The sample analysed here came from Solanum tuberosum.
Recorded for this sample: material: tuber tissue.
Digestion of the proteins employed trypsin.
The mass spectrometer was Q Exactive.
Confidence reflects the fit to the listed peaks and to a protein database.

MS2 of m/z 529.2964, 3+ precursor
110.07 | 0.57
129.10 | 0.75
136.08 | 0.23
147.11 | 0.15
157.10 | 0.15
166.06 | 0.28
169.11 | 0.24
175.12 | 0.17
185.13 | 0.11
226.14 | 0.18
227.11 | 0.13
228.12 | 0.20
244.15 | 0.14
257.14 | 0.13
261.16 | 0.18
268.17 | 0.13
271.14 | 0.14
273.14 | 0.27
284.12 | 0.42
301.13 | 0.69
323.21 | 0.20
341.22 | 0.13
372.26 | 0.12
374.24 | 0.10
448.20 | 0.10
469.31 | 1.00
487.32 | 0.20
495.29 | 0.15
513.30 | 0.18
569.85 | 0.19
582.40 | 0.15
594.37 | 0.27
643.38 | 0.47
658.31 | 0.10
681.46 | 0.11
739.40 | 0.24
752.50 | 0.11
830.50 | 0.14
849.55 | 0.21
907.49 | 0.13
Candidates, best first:
#1 YHFKYPRPPKPR (fairly high, 90%)
PTMs: none
Calculated mass: 1584.8678 Da
Bond coverage: 4 of 11
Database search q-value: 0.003
Precursor neutral mass: 1584.867 Da
Matched peaks: b(2) (301.13) | Imm-H (110.07) | y(10)²⁺ (643.38) | a(2) (273.14) | y(5) (594.37) | Imm-Y (136.08) | int. PPK (323.21) | y(9)²⁺ (569.85) | y(1) (175.12) | y(7)-NH3 (830.50) | b(3) (448.20)
Likely co-fragmented peptide: KTPVSPEPAVIPPKK, 3+, precursor 529.99. Ions: y(1) (147.11) | y(3) (372.26) | y(4) (469.31) | b(5) (513.30) | y(5) (582.40) | y(6) (681.46) | b(7) (739.40) | y(7) (752.50) | y(8) (849.55) | b(9) (907.49)